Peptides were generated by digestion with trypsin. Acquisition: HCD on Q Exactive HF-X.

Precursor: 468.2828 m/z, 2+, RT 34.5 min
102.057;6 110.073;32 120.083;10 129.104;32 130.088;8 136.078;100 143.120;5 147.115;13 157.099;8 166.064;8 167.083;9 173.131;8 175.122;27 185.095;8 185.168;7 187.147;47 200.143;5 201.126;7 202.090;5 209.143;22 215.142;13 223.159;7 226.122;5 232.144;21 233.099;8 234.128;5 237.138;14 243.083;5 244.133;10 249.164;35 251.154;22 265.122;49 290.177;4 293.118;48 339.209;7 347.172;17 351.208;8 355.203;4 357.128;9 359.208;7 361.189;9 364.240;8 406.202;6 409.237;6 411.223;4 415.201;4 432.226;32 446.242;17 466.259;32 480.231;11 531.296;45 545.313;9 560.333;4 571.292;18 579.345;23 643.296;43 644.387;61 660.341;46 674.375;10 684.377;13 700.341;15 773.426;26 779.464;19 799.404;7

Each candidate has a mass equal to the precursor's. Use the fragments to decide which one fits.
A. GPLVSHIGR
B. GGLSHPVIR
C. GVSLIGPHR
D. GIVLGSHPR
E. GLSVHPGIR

C. b and y ions matched: 2 for A, 1 for B, 8 for C, 2 for D and 3 for E.

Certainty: confident
Peak assignments:
110.073  Imm-H
129.104  a(2)
157.099  b(2)
175.122  y(1)
226.122  b(3)-H2O
244.133  b(3)
290.177  y(5) 2+
339.209  b(4)-H2O
409.237  y(3)
466.259  y(4)
579.345  y(5)
779.464  y(7)
Likely co-fragmented peptide: YEIVAGER, 2+, precursor 468.75. Ions: b(2) 293.118, y(3) 361.189, b(3) 406.202, y(4) 432.226, y(5) 531.296, y(6) 644.387, y(7) 773.426